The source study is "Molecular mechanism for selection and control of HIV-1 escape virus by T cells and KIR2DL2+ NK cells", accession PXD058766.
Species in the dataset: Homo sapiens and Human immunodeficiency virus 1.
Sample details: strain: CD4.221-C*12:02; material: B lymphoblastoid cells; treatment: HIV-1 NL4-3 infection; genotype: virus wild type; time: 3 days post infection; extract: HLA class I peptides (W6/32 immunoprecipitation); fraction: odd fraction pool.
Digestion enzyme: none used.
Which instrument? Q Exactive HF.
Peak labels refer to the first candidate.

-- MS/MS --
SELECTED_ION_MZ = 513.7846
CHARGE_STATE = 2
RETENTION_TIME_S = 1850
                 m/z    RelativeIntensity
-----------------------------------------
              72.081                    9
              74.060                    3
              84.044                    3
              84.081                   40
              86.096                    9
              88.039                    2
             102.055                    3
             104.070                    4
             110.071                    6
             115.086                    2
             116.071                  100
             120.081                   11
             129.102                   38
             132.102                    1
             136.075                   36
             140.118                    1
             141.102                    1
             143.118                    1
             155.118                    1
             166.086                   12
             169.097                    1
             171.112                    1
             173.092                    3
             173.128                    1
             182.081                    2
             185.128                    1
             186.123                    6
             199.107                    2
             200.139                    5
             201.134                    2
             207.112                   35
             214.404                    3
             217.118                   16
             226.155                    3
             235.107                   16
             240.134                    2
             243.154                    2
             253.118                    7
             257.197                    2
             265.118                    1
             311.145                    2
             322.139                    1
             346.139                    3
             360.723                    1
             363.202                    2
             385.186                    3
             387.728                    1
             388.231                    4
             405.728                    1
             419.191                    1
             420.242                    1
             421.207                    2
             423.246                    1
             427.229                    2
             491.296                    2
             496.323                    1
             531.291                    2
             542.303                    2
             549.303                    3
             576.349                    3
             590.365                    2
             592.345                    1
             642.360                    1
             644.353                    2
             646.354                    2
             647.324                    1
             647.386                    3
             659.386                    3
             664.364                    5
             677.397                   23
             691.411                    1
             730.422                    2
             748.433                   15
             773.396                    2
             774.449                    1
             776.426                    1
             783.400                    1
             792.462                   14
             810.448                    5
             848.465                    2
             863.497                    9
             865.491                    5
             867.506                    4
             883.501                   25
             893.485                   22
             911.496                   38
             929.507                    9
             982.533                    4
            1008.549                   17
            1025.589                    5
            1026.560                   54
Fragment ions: y1+ 116.071; y2+ 217.118; y6+ 664.364; y7+ 792.462; y8+ 863.497; b2+ 235.107; b3+ 363.202; b4+ 491.296; b5+ 590.365; b6+ 647.386; b7+ 810.448; b7++ 405.728; b8+ 911.496; y2-H2O+ 199.107; y4-H2O+ 419.191; y6-H2O+ 646.354; y7-H2O+ 774.449; y7-H2O++ 387.728; y8-H2O++ 423.246; b8-H2O+ 893.485; a2+ 207.112; a8+ 883.501; precursor+ 1026.560; int AK 200.139; int KK 257.197; int YT 265.118; int GYT 322.139; int VGYT 421.207; immonium V 72.081; immonium T 74.060; immonium K-NH3 84.081; immonium Y 136.075
Plausible peptides:
1. YAKKVGYTP: 99%
Molecular formula: C49H75N11O13; Calculated mass: 1025.5546 Da; Precursor error: +0.1 ppm; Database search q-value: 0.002; Observed mass: 1025.555 Da; Stretches of unproven order: none